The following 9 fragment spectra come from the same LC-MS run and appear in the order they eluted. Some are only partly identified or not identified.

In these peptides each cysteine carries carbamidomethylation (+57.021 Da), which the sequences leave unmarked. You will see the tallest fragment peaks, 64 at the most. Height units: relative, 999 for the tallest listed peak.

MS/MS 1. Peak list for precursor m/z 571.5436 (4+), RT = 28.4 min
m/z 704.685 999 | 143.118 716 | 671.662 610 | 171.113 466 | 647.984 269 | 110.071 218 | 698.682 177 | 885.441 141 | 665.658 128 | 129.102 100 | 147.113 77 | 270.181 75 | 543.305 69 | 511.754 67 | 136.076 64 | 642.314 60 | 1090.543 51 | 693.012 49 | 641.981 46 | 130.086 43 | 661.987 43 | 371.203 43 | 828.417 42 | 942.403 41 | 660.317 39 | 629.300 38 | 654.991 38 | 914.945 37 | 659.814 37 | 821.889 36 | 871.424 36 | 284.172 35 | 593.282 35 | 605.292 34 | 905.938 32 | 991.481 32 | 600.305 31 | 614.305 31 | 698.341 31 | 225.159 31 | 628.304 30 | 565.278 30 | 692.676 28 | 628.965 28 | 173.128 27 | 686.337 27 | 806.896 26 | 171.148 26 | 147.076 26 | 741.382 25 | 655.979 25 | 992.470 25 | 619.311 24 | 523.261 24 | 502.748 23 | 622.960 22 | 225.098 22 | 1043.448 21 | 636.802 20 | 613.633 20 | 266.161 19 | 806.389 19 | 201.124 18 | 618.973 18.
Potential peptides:
- AVVASSRLGSASSSHGSIQESHK with an M+1 precursor [99%]
Mods: none
Bonds covered: 13 of 22
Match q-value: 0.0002
Neutral mass: 2282.145 Da (M+1 peak)
Matched peaks:
* 704.685 = y21+++
* 143.118 = a2
* 671.662 = y20+++
* 171.113 = b2
* 647.984 = y19+++
* 110.071 = H immonium
* 885.441 = y8
* 129.102 = y1-H2O
* 147.113 = y1
* 270.181 = b3
* 511.754 = y9++
* 130.086 = y1-NH3
* 371.203 = y3
* 828.417 = y7
* 284.172 = y2
* 991.481 = b21-NH3++
* 628.304 = y5
* 173.128 = internal SI-CO
* 806.896 = y16++ isotope
* 741.382 = y6
* 619.311 = y18+++ isotope
* 502.748 = y9-H2O++
* 225.098 = internal SH
* 266.161 = y2-H2O
* 806.389 = y16++
* 201.124 = internal SI
* 618.973 = y18+++

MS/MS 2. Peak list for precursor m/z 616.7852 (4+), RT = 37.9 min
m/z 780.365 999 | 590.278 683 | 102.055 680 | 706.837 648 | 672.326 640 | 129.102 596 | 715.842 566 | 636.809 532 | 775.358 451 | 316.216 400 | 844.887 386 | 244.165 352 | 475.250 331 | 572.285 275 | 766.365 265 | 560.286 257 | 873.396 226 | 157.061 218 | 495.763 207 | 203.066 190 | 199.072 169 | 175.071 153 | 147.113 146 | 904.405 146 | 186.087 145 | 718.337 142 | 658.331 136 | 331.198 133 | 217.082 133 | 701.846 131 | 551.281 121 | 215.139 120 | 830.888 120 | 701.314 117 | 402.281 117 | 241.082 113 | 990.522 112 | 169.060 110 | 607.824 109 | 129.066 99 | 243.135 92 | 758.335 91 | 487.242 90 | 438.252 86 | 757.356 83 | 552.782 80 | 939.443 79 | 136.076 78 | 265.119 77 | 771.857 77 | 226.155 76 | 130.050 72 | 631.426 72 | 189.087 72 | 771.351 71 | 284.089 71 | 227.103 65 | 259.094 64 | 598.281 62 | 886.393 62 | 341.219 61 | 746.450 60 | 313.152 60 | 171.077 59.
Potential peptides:
- TRWLNSGRGDEASEEGQN[+0.9840]GSSPK with an M+1 precursor [90%]
Mods: deamidation on N18
Bonds covered: 12 of 22
Neutral mass: 2463.112 Da (M+1 peak)
Matched peaks:
* 780.365 = b14++
* 590.278 = y6
* 102.055 = E immonium
* 706.837 = b13-H2O++
* 672.326 = b12++
* 129.102 = y1-H2O
* 715.842 = b13++
* 636.809 = b11++
* 775.358 = y8
* 844.887 = b15++
* 244.165 = y2
* 475.250 = y5
* 572.285 = b10++
* 873.396 = b16++
* 157.061 = internal SS-H2O
* 199.072 = internal SE-H2O
* 175.071 = internal SS
* 147.113 = y1
* 904.405 = y9
* 186.087 = internal GQ
* 718.337 = y7
* 331.198 = y3
* 217.082 = internal SE
* 701.314 = y7-NH3
* 241.082 = internal EE-H2O
* 758.335 = y8-NH3
* 771.857 = b14-NH3++
* 226.155 = y2-H2O
* 189.087 = internal SE-CO
* 771.351 = b14-H2O++
* 259.094 = internal EE
* 886.393 = y9-H2O

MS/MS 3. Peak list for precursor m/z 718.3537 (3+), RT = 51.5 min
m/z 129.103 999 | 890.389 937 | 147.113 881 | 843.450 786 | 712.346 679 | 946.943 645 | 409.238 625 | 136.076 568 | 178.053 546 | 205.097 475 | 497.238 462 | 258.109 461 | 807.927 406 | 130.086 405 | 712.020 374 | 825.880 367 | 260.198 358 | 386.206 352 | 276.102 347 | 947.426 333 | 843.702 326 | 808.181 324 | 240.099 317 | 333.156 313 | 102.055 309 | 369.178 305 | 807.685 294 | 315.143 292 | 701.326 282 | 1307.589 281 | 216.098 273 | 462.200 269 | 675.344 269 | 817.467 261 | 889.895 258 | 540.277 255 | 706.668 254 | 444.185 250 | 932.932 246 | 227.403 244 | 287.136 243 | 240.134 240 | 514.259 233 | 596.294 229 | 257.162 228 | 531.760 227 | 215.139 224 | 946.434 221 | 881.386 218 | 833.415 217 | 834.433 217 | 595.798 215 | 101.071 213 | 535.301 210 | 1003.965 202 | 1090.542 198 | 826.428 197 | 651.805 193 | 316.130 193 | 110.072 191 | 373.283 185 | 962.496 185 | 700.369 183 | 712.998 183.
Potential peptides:
- YSRKPNVGCQQDSEELLK with an M+2 precursor [65%]
- YSRKPNVGCQQ[+0.9840]DSEELLK with an M+1 precursor [15%]
- YSRKPNVGCQ[+0.9840]QDSEELLK with an M+1 precursor [10%]
Neutral mass: 2152.039 Da (M+2 peak)
Matched peaks under the best match:
* 129.103 = y1-H2O
* 890.389 = b15++ isotope
* 147.113 = y1
* 946.943 = b16++ isotope
* 136.076 = Y immonium
* 130.086 = y1-NH3
* 712.020 = precursor-NH3+++
* 260.198 = y2
* 102.055 = E immonium
* 889.895 = b15++
* 596.294 = b10++ isotope
* 531.760 = b9++
* 946.434 = b16++
* 881.386 = b15-NH3++
* 833.415 = y7
* 595.798 = b10++
* 101.071 = Q immonium
* 535.301 = b4
* 373.283 = y3

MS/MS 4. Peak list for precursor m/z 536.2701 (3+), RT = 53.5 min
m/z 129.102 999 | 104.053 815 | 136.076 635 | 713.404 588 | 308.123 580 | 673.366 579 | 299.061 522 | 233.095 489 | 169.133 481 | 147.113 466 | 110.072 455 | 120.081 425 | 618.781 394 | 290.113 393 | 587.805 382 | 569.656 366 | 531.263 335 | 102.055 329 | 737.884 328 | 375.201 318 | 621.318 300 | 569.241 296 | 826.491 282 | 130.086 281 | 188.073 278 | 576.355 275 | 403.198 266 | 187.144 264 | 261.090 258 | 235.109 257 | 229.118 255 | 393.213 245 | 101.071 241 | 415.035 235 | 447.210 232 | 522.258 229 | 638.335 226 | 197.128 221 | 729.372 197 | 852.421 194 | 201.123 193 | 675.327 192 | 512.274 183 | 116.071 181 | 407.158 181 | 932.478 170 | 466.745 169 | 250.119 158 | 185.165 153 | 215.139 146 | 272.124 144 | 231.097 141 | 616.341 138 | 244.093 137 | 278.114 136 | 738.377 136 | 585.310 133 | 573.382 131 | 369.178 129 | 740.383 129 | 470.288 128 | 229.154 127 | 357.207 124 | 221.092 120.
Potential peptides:
- MENYELIHSSRVK with an M+1 precursor [90%]
Mods: none
Bonds covered: 7 of 12
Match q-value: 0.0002
Neutral mass: 1605.788 Da (M+1 peak)
Matched peaks:
* 129.102 = y1-H2O
* 104.053 = M immonium
* 136.076 = Y immonium
* 713.404 = y6
* 673.366 = y11++
* 233.095 = a2
* 147.113 = y1
* 110.072 = H immonium
* 102.055 = E immonium
* 737.884 = y12++
* 826.491 = y7
* 130.086 = y1-NH3
* 261.090 = b2
* 729.372 = y12-NH3++
* 407.158 = internal ENY
* 616.341 = y10++
* 470.288 = y8++
* 229.154 = y2-NH3
* 357.207 = y6++

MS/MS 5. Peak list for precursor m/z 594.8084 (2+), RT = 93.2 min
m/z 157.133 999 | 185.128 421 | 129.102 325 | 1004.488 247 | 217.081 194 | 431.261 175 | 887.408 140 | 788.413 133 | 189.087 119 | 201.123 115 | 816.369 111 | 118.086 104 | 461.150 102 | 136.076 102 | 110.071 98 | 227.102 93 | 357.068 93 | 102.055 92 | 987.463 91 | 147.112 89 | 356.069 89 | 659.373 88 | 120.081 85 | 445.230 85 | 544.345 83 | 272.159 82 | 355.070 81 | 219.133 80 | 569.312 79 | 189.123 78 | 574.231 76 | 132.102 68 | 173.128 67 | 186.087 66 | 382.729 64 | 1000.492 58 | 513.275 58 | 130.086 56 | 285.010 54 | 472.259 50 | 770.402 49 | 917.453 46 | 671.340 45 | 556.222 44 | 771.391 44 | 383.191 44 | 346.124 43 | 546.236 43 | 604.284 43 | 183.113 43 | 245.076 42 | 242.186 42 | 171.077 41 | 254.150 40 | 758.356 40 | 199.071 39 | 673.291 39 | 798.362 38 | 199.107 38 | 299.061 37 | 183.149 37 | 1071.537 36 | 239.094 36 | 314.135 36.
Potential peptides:
- ALSEEDLKNAV [99%]
Mods: none
Precursor mass error: -1.0 ppm
Bonds covered: 8 of 10
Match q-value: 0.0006
Neutral mass: 1187.602 Da
Matched peaks:
* 157.133 = a2
* 185.128 = b2
* 1004.488 = y9
* 217.081 = internal SE
* 431.261 = y4
* 788.413 = y7
* 189.087 = internal SE-CO
* 201.123 = internal LS
* 118.086 = y1
* 461.150 = internal SEED
* 102.055 = E immonium
* 987.463 = y9-NH3
* 659.373 = y6
* 544.345 = y5
* 272.159 = b3
* 189.123 = y2
* 173.128 = internal LS-CO
* 186.087 = internal NA
* 1000.492 = b9
* 770.402 = y7-H2O
* 917.453 = y8
* 771.391 = y7-NH3
* 383.191 = b4-H2O
* 346.124 = internal SEE
* 183.113 = internal LS-H2O
* 245.076 = internal ED
* 242.186 = internal LK
* 254.150 = b3-H2O
* 758.356 = b7
* 199.071 = internal SE-H2O
* 1071.537 = b10

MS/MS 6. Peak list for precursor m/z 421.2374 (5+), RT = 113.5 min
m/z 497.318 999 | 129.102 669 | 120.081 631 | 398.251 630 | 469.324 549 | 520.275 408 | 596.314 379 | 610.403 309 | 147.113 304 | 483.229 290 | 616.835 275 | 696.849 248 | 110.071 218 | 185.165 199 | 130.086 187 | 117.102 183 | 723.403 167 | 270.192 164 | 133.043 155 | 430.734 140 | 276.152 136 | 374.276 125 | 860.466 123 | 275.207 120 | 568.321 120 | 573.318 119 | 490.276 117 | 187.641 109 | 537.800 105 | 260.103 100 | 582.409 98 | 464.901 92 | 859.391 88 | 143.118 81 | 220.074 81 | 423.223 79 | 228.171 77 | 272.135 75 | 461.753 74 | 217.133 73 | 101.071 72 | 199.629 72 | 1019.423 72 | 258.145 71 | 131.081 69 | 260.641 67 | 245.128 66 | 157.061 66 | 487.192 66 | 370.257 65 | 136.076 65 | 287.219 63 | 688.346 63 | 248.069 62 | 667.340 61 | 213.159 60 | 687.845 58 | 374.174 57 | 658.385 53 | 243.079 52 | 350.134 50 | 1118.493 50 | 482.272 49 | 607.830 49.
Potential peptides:
- RLQVIVCSATLHSFDVKK with an M+1 precursor [99%]
Mods: only the fixed ones
Bonds covered: 13 of 17
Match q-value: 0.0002
Neutral mass: 2101.151 Da (M+1 peak)
Matched peaks:
* 497.318 = b4
* 129.102 = y1-H2O
* 120.081 = F immonium
* 398.251 = b3
* 469.324 = a4
* 610.403 = b5
* 147.113 = y1
* 616.835 = y11++
* 696.849 = y12++
* 110.071 = H immonium
* 185.165 = internal VI-CO
* 130.086 = y1-NH3
* 723.403 = y6
* 270.192 = b2
* 133.043 = C(cam) immonium
* 430.734 = y7++
* 374.276 = y3
* 860.466 = y7
* 275.207 = y2
* 573.318 = y10++
* 187.641 = y3++
* 537.800 = y9++
* 582.409 = a5
* 464.901 = y12+++
* 220.074 = internal CS-CO
* 228.171 = internal VK
* 101.071 = Q immonium
* 199.629 = b3++
* 487.192 = internal HSFD
* 370.257 = a3
* 688.346 = y12-H2O++ isotope
* 248.069 = internal CS
* 213.159 = internal VI
* 687.845 = y12-H2O++
* 350.134 = internal SFD
* 607.830 = y11-H2O++

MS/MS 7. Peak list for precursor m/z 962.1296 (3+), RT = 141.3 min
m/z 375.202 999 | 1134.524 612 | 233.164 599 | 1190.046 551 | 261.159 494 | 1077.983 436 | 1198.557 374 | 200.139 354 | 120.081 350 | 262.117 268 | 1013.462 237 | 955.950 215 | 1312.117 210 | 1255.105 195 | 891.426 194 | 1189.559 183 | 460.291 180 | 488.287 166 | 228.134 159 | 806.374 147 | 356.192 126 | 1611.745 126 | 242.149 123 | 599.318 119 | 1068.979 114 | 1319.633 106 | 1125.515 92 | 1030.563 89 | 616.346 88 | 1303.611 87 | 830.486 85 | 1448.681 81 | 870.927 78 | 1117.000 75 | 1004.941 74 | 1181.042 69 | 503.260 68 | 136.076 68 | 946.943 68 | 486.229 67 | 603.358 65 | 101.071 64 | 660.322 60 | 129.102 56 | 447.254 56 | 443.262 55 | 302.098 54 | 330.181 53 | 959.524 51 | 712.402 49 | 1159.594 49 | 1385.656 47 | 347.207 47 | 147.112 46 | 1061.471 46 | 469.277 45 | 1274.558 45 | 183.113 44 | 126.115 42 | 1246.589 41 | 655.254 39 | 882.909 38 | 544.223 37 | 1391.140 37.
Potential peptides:
- IFNIQLEDEGIYECEAENIRGKDK with an M+1 precursor [99%]
Mods: only the fixed ones
Bonds covered: 19 of 23
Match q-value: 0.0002
Neutral mass: 2883.367 Da (M+1 peak)
Matched peaks:
* 375.202 = b3
* 1134.524 = y19++
* 233.164 = a2
* 1190.046 = y20-NH3++
* 261.159 = b2
* 1077.983 = y18++
* 1198.557 = y20++
* 200.139 = internal NI-CO
* 120.081 = F immonium
* 262.117 = internal FN
* 1013.462 = y17++
* 955.950 = y16++
* 1312.117 = y22++
* 1255.105 = y21++
* 891.426 = y15++
* 1189.559 = y20-H2O++
* 460.291 = a4
* 488.287 = b4
* 228.134 = internal NI
* 806.374 = y13++
* 356.192 = internal NIQ
* 1611.745 = y13
* 242.149 = internal IQ
* 599.318 = b5-NH3
* 1068.979 = y18-H2O++
* 1319.633 = y11
* 1125.515 = y19-H2O++
* 1030.563 = y9
* 616.346 = b5
* 1303.611 = y22-NH3++
* 830.486 = y7
* 1448.681 = y12
* 1004.941 = y17-NH3++
* 503.260 = internal FNIQ
* 136.076 = Y immonium
* 946.943 = y16-H2O++
* 603.358 = y5
* 101.071 = Q immonium
* 660.322 = y11++
* 129.102 = y1-H2O
* 447.254 = y4
* 302.098 = internal DEG
* 959.524 = y8
* 712.402 = b6-NH3
* 1159.594 = y10
* 1385.656 = y23++
* 347.207 = a3
* 147.112 = y1
* 469.277 = internal NIQL
* 1246.589 = y21-NH3++
* 882.909 = y15-NH3++

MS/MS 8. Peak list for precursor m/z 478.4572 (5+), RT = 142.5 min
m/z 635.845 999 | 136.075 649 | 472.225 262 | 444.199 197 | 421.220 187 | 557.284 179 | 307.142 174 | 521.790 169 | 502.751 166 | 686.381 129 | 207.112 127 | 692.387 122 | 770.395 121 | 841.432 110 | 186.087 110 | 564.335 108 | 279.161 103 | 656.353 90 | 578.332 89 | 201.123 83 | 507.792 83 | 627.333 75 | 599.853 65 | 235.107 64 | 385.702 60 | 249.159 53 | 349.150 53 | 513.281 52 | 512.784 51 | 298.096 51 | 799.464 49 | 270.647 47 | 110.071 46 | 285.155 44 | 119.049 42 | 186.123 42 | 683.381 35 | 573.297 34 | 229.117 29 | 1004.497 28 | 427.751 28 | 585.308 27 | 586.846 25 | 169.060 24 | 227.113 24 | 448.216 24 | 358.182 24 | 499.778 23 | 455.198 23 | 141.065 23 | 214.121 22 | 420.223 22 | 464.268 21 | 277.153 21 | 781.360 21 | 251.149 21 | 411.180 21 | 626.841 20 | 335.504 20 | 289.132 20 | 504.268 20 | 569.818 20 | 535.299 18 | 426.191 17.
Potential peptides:
- SRNNILRTSLDLYANVIHCK with an M+1 precursor [99%]
Mods: only the fixed ones
Bonds covered: 14 of 19
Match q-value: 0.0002
Neutral mass: 2387.250 Da (M+1 peak)
Matched peaks:
* 635.845 = b11++
* 136.075 = Y immonium
* 472.225 = b4
* 444.199 = y3
* 421.220 = y7++
* 557.284 = y4
* 307.142 = y2
* 521.790 = b9++
* 502.751 = y8++
* 207.112 = internal YA-CO
* 692.387 = b12++
* 770.395 = y6
* 841.432 = y7
* 186.087 = internal AN
* 656.353 = y5
* 578.332 = b10++
* 201.123 = internal SL
* 627.333 = b11-NH3++
* 235.107 = internal YA
* 385.702 = y6++
* 249.159 = internal LY-CO
* 349.150 = internal YAN
* 513.281 = b9-NH3++
* 512.784 = b9-H2O++
* 298.096 = internal HC
* 110.071 = H immonium
* 285.155 = internal ANV
* 683.381 = b12-H2O++
* 229.117 = internal LD
* 1004.497 = y8
* 427.751 = b7++
* 585.308 = b5
* 227.113 = b2-NH3
* 448.216 = internal YANV
* 358.182 = b3
* 455.198 = b4-NH3
* 277.153 = internal LY
* 251.149 = internal IH
* 411.180 = internal IHC
* 626.841 = b11-H2O++
* 335.504 = y8+++
* 289.132 = y2-H2O
* 569.818 = b10-NH3++
* 426.191 = y3-H2O

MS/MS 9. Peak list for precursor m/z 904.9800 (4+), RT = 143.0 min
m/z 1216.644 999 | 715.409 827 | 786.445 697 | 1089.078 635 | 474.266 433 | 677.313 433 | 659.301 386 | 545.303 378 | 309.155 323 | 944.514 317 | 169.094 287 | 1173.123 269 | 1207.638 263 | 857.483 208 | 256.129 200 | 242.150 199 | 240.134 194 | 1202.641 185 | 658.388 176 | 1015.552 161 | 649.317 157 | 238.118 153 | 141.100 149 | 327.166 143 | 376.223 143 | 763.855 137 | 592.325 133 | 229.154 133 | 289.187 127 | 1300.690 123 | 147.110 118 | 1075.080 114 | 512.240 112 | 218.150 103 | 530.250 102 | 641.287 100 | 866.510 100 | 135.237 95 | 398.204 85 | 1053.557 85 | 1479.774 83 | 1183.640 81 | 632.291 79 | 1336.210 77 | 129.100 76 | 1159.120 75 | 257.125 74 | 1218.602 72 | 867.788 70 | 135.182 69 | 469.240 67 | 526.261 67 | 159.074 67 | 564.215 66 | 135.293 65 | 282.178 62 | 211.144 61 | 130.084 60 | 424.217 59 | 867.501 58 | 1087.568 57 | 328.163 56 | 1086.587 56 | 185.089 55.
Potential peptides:
- GAILTTMLVSRNFSVGRQSSAPASPAASAAGLAGQAAK with an M+2 precursor [90%]
Mods: none
Bonds covered: 18 of 37
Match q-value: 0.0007
Neutral mass: 3615.891 Da (M+2 peak)
Matched peaks:
* 1216.644 = b24++
* 715.409 = y8
* 786.445 = y9
* 1089.078 = b21++
* 474.266 = y5
* 545.303 = y6
* 944.514 = y11
* 1173.123 = b23++
* 1207.638 = b24-H2O++
* 857.483 = y10
* 256.129 = internal SAP
* 242.150 = b3
* 240.134 = internal APA
* 658.388 = y7
* 1015.552 = y12
* 238.118 = internal SAP-H2O
* 327.166 = internal SAPA
* 592.325 = y14++
* 289.187 = y3
* 1300.690 = b26++
* 147.110 = y1
* 218.150 = y2
* 398.204 = internal PAASA
* 1053.557 = b20++
* 1183.640 = y14
* 1336.210 = b27++
* 257.125 = internal AGQ
* 469.240 = internal PAASAA
* 130.084 = y1-NH3
* 424.217 = internal PASPA
* 1087.568 = y34+++
* 328.163 = internal AGQA
* 1086.587 = y13

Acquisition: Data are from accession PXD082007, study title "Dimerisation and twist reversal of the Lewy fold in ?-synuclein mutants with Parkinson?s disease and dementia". The material is from Homo sapiens. Conditions of this sample: material: brain; extract: sarkosyl-insoluble fraction; method: label-free LC-MS/MS, Q Exactive Plus. The protease used was trypsin. How were the ions fragmented? By HCD.